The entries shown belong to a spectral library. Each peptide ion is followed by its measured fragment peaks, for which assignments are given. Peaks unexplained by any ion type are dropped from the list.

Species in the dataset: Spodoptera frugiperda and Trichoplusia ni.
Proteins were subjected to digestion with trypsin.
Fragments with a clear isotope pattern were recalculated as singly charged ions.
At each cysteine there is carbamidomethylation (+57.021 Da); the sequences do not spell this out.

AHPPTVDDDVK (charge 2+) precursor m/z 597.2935
110.0716[24][imm(H)] 129.1024[19][y1-H2O] 130.0864[12][y1-NH3] 147.1128[21][y1]
181.1087[33][a2] 201.1234[12][int TV] 209.1034[100][b2] 246.1813[27][y2]
296.1590[6][int PPT] 395.2305[4][int PPTV] 413.2032[4][int PTVD] 476.2357[5][y4]
510.2577[11][int PPTVD] 591.2623[6][y5] 625.2834[13][int PPTVDD] 643.2558[9][int PTVDDD]
690.3301[5][y6] 791.3776[8][y7] 888.4307[33][y8] 967.4733[7][y9-H2O]
985.4838[66][y9]
Match confidence: secure

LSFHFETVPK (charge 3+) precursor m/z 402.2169
110.0716[49][imm(H)] 120.0809[24][imm(F)] 129.1023[36][y1-H2O] 130.0864[11][y1-NH3]
147.1128[29][y1] 173.1285[13][a2] 201.1232[6][b2] 226.1549[25][y2-H2O]
244.1655[100][y2] 257.1396[10][int FH-CO] 277.1185[5][int FE] 285.1342[29][int FH]
354.1556[17][int SFH-H2O] 360.1552[7][int FET-H2O] 372.1660[26][int SFH] 378.1662[6][int FET]
396.1658[4][int HFE-H2O] 414.1773[5][int HFE] 515.2252[6][int HFET] 519.2354[7][int SFHF]
573.3281[5][y5] 720.3921[10][y6] 857.4515[29][y7]
Match confidence: secure

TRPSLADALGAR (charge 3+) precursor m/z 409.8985
158.0923[23][y1-NH3] 173.1286[23][int SL-CO] 175.1190[82][y1] 187.0714[14][int AD]
201.1232[14][int SL] 241.1295[24][b2-NH3] 258.1562[20][b2] 286.1512[16][y3-NH3]
303.1774[100][y3] 416.2617[42][y4] 442.2418[26][b4] 487.2987[30][y5]
527.3308[44][a5] 555.3253[49][b5] 602.3256[38][y6] 626.3623[21][b6]
723.3817[20][b7-H2O] 741.3883[81][b7] 812.4259[21][b8]
Match confidence: secure